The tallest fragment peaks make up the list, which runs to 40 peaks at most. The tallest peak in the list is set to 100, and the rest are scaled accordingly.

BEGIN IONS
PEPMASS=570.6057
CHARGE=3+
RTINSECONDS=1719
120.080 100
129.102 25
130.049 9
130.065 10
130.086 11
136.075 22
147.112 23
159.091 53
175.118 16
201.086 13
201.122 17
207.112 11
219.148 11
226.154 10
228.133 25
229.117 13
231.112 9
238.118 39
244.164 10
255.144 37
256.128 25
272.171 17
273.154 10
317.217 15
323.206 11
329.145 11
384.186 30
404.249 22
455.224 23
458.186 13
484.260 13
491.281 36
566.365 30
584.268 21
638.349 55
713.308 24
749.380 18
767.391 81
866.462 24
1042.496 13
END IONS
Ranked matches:
1. [Acetyl]-NVQAEEMVEFSSGLK (confidence 0.90)
Share of listed intensity explained: 69%
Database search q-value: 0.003
From protein: ATP synthase F(1) complex subunit alpha, mitochondrial (Atp5f1a, Q03265)
Protein positions: 89-103
Stretches of unproven order: N1-V2, G13-L14
Marked peaks:
Imm-F: 120.080
y(1)-H2O: 129.102
y(1)-NH3: 130.086
y(1): 147.112
internal-AE: 201.086
internal-VE-CO: 201.122
a(2): 228.133
internal-VE: 229.117
b(2)-H2O: 238.118
b(2): 256.128
y(3): 317.217
internal-QAE: 329.145
b(3): 384.186
y(4): 404.249
b(4): 455.224
internal-QAEE: 458.186
y(5): 491.281
b(5): 584.268
y(6): 638.349
b(6): 713.308
y(7)-H2O: 749.380
y(7): 767.391
y(8): 866.462

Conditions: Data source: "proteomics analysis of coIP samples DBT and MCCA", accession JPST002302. The analysed material came from Mus musculus. The sample: genotype: wild type; treatment: anti-MCCA antibody pull-down. The proteins had been digested by trypsin. Instrument: Q Exactive; fragmentation: HCD.